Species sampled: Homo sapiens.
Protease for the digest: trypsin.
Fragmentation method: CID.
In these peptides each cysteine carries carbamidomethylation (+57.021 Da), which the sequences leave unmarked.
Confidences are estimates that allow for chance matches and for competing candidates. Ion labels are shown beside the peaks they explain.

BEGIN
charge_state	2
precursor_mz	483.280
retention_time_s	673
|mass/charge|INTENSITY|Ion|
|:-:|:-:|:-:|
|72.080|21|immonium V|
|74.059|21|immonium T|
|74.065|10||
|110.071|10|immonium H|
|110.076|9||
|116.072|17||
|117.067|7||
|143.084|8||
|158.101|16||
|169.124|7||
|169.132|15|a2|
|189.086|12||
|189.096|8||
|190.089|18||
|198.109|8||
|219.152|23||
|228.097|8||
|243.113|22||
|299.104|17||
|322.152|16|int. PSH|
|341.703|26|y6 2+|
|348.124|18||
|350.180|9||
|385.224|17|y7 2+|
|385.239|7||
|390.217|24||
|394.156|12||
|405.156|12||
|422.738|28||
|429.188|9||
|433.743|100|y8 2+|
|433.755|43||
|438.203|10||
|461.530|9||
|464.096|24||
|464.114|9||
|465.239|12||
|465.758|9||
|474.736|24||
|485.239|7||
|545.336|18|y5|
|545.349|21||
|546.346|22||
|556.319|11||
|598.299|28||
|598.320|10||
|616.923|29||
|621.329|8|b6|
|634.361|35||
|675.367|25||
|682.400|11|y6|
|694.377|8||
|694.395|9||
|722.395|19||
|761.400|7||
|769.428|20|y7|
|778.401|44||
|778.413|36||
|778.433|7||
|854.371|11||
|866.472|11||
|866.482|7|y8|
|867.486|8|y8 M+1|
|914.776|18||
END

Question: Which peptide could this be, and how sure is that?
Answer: VPSHTVVAR 0.99